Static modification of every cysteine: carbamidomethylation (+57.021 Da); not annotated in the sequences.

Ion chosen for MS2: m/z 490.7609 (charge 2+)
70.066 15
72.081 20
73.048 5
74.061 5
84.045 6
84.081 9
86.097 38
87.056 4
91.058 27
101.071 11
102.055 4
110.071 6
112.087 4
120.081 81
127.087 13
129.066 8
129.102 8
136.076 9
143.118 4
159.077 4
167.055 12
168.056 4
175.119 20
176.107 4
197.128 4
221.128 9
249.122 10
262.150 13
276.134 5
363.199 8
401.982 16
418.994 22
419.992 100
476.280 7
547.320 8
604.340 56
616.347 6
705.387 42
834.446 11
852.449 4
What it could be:
* GAFTGAITSR (99%)
Mods: none
Theoretical neutral mass: 979.5087 Da
Mass error: -1.5 ppm
Explained intensity: 54%
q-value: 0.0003
Protein match: Transcriptional regulator FleQ (fleQ, G3XCV0)
Organism: Pseudomonas aeruginosa
Neutral mass: 979.507 Da
Residues the ladder does not order: G1-A2
Peak labels:
70.066 15 ?
72.081 20 ?
73.048 5 ?
74.061 5 immonium T
84.045 6 ?
84.081 9 ?
86.097 38 immonium L/I
87.056 4 ?
91.058 27 ?
101.071 11 a2
102.055 4 ?
110.071 6 ?
112.087 4 immonium R-NH3
120.081 81 immonium F
127.087 13 ?
129.066 8 b2
129.102 8 ?
136.076 9 ?
143.118 4 ?
159.077 4 int TG
167.055 12 ?
168.056 4 ?
175.119 20 y1
176.107 4 ?
197.128 4 ?
221.128 9 int FT-CO
249.122 10 int FT
262.150 13 y2
276.134 5 b3
363.199 8 y3
401.982 16 ?
418.994 22 ?
419.992 100 ?
476.280 7 y4
547.320 8 y5
604.340 56 y6
616.347 6 ?
705.387 42 y7
834.446 11 y8-H2O
852.449 4 y8

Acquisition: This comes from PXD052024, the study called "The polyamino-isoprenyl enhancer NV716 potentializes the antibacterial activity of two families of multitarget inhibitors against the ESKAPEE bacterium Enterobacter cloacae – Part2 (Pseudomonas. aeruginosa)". Source species: Pseudomonas aeruginosa BWHPSA046. Recorded for this sample: strain: PAO1; material: total cell lysate; extract: streptavidin enrichment of desthiobiotin-clicked proteins. The enzyme used for digestion was trypsin. Spectra from Q Exactive Plus. Fragment m/z values are singly charged equivalents where a charge could be assigned, and as recorded otherwise.